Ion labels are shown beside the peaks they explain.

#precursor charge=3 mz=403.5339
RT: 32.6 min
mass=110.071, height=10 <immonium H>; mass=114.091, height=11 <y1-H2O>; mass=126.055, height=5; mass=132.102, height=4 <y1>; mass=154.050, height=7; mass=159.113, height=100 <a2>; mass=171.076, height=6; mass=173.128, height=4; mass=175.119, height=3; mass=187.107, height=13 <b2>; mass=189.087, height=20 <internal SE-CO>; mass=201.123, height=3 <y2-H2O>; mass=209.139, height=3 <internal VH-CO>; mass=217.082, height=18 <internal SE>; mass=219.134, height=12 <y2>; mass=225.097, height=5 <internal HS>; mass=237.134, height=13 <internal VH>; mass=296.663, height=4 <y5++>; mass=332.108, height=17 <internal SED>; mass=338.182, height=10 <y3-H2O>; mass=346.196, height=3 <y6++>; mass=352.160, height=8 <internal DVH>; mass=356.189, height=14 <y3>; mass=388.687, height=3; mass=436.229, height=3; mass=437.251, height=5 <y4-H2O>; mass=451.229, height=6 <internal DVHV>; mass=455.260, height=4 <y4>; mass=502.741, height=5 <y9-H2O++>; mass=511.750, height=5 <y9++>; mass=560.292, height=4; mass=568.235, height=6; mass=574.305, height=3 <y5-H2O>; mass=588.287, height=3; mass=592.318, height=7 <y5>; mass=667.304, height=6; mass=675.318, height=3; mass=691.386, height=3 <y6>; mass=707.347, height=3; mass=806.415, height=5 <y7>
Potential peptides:
- SVSEDVHVHSL: 0.99
Formula: C51H81N15O19; Calculated mass: 1207.5833 Da; Mass error: -2.8 ppm; Backbone bonds with an ion: 8 of 10; Source protein: Acyl-coenzyme A thioesterase 8 (ACOT8, O14734); Protein positions: 70-80; Organism: Homo sapiens; Order not shown by the fragments: S1-V2, S3-E4

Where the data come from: Sample origin: Homo sapiens. The data were collected using HCD fragmentation.